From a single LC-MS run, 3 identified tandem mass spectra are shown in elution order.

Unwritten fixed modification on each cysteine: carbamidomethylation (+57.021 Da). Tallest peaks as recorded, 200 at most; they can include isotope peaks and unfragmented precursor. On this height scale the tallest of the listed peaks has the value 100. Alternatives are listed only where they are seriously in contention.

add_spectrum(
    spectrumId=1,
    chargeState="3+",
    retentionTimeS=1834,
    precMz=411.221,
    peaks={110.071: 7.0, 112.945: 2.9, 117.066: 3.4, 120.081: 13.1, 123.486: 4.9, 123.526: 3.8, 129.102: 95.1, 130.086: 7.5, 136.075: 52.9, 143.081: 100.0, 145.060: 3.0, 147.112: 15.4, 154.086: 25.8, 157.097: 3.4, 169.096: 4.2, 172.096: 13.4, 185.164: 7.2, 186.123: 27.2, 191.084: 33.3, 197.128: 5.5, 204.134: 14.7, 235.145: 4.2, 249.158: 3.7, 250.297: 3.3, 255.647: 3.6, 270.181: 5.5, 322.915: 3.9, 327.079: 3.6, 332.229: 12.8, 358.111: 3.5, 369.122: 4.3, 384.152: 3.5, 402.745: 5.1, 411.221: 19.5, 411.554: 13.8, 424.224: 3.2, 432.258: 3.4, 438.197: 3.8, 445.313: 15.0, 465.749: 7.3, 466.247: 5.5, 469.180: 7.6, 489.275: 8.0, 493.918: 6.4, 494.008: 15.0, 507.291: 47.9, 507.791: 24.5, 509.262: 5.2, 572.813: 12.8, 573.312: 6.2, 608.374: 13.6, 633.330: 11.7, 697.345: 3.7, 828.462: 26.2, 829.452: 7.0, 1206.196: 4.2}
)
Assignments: 147.11 (y1), 204.13 (y2), 332.23 (y3), 445.31 (y4), 608.37 (y5), 828.46 (y7), 507.29 (y9(2+)), 572.81 (y10(2+)), 129.10 (y1-18), 130.09 (y1-17), 186.12 (y2-18), 191.08 (a2), 411.22 (prec(3+)), 384.15 (internal GYY), 136.08 (imm Y), 411.55 (prec(3+) 13C), 507.79 (y9(2+) 13C), 573.31 (y10(2+) 13C)
Proposed sequence: SMGKGYYLKGK 0.99
Calculated monoisotopic mass: 1230.6431 Da; Protein: Retroviral-like aspartic protease 1 (ASPRV1, Q53RT3)

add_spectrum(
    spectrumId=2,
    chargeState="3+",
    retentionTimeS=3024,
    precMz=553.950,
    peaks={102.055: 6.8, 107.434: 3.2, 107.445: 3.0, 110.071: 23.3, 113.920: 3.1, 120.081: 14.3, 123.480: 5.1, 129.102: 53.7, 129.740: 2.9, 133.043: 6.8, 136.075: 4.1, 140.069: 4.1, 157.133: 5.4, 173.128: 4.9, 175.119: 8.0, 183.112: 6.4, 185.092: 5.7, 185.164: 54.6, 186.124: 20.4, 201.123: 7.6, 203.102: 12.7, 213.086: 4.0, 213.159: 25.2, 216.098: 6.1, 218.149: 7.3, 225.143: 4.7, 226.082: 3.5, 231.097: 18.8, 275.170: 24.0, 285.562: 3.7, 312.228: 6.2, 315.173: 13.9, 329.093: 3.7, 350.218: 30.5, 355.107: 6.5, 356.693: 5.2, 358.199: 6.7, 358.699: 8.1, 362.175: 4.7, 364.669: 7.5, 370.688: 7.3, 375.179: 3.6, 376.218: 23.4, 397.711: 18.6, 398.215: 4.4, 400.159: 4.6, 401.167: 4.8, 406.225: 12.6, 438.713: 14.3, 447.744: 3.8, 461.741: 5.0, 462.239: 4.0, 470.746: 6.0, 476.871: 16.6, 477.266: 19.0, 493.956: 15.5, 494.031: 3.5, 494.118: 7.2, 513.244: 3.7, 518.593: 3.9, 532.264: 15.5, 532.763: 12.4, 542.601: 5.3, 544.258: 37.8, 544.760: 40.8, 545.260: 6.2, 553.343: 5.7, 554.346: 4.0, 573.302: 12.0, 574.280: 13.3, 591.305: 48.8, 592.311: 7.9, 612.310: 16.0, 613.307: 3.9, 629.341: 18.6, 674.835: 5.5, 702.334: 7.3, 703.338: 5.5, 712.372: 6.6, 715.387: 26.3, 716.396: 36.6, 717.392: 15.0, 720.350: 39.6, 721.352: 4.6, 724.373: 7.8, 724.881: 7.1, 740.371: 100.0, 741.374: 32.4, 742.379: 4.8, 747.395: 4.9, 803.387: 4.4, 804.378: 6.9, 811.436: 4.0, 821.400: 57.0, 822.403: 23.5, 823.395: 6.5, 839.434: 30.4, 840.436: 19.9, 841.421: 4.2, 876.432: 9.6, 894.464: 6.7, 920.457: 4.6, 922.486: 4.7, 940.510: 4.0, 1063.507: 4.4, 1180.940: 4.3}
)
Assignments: 218.15 (y2), 275.17 (y3), 376.22 (y4), 477.27 (y5), 591.31 (y6), 720.35 (y7), 821.40 (y8), 920.46 (y9), 213.16 (b2), 350.22 (b3), 612.31 (b5), 740.37 (b6), 370.69 (b6(2+)), 839.43 (b7), 470.75 (b8(2+)), 201.12 (y2-17), 573.30 (y6-18), 574.28 (y6-17), 702.33 (y7-18), 803.39 (y8-18), 804.38 (y8-17), 362.18 (b6-17(2+)), 461.74 (b8-18(2+)), 185.16 (a2), 712.37 (a6), 185.09 (internal TT-18), 186.12 (internal GK), 203.10 (internal TT), 213.09 (internal TE-18), 216.10 (internal NT), 231.10 (internal TE), 398.22 (internal LHF), 400.16 (internal HFD), 513.24 (internal LHFD), 102.06 (imm E), 110.07 (imm H), 120.08 (imm F), 462.24 (b8-18(2+) 13C), 592.31 (y6 13C), 703.34 (y7-18 13C), 721.35 (y7 13C), 741.37 (b6 13C), 742.38 (b6 13C2), 822.40 (y8 13C), 840.44 (b7 13C)
Proposed sequence: VLHFDQVTENTTGKA 0.99
Calculated monoisotopic mass: 1658.8264 Da; Protein: Serpin B3 (SERPINB3, P29508)

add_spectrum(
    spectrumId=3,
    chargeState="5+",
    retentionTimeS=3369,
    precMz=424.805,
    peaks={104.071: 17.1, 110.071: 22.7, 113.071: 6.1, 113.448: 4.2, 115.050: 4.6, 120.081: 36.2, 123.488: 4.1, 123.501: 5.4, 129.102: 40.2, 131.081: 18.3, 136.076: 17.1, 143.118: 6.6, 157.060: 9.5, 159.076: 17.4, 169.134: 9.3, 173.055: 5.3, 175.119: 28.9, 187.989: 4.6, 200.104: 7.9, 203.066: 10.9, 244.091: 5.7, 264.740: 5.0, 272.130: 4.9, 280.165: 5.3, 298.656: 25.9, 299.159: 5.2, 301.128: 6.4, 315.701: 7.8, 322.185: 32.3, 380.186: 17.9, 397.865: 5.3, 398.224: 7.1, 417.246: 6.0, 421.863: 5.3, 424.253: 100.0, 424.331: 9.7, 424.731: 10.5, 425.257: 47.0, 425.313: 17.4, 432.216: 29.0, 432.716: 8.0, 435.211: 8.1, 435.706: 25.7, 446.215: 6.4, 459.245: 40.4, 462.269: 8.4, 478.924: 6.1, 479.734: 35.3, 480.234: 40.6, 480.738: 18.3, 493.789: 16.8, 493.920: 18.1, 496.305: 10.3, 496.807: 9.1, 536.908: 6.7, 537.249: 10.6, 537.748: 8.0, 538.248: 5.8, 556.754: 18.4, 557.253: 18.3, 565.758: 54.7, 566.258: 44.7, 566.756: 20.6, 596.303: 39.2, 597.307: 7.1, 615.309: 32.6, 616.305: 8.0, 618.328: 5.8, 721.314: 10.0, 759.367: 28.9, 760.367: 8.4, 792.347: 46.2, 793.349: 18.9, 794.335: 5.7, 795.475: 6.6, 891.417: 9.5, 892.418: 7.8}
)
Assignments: 175.12 (y1), 322.19 (y2), 459.25 (y3), 596.30 (y4), 298.66 (y4(2+)), 759.37 (y5), 380.19 (y5(2+)), 479.73 (y7(2+)), 537.25 (y8(2+)), 565.76 (y9(2+)), 159.08 (b2), 721.31 (b7), 792.35 (b8), 891.42 (b9), 446.22 (b9(2+)), 435.71 (y6-17(2+)), 556.75 (y9-18(2+)), 131.08 (a2), 173.06 (internal DG), 200.10 (internal AQ), 203.07 (internal SD), 244.09 (internal GDA), 301.13 (internal YH), 110.07 (imm H), 120.08 (imm F), 136.08 (imm Y), 299.16 (y4(2+) 13C), 480.23 (y7(2+) 13C), 480.74 (y7(2+) 13C2), 537.75 (y8(2+) 13C), 538.25 (y8(2+) 13C2), 557.25 (y9-18(2+) 13C), 566.26 (y9(2+) 13C), 566.76 (y9(2+) 13C2), 597.31 (y4 13C), 760.37 (y5 13C), 793.35 (b8 13C), 892.42 (b9 13C)
Proposed sequence: ASDDGFKAVVGDAQYHHFR 0.99
Calculated monoisotopic mass: 2118.9872 Da; Protein: Galectin-7 (LGALS7, P47929)

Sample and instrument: organism=Homo sapiens. Sample conditions: clinical group: acute myeloid leukemia; method: Q Exactive LC-MS/MS. Frag. method: HCD.